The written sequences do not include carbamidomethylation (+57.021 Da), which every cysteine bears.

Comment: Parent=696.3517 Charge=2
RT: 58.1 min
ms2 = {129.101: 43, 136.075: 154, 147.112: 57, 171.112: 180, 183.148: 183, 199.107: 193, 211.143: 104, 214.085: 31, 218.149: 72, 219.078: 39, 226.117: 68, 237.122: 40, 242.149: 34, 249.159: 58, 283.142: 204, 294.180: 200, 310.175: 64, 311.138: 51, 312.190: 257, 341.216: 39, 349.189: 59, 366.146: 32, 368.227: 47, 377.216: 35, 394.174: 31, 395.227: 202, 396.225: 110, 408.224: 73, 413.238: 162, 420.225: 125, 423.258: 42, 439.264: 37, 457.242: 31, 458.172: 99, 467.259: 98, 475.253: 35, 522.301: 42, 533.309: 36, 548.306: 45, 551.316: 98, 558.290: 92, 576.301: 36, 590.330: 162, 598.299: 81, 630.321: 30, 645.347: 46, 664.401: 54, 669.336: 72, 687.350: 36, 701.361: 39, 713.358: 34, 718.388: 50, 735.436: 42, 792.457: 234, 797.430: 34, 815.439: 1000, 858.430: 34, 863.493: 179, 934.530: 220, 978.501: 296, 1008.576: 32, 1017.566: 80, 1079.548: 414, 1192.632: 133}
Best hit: YFM[Oxidation]AAGAIGALYK [99%]
Modified residues: oxidation on M3
Chemical formula: C66H98N14O17S
Monoisotopic mass: 1390.6955 Da
Error: -4.8 ppm
Matched intensity: 25%
Cleavages seen: 10 of 12
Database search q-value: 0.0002
What each peak is: 147.112 y1; 310.175 y2; 423.258 y3; 551.316 y5; 664.401 y6; 735.436 y7; 792.457 y8; 863.493 y9; 934.530 y10; 311.138 b2; 458.172 b3; 129.101 y1-H2O; 1017.566 y11-CH4SO; 394.174 b3-CH4SO; 283.142 a2; 687.350 parent-H2O(2+); 242.149 GAI internal; 366.146 FM[Oxidation]A internal; 136.075 Y immonium

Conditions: Proteolysis was carried out with trypsin. The spectra come from Orbitrap Fusion Lumos, and fragmentation was by HCD.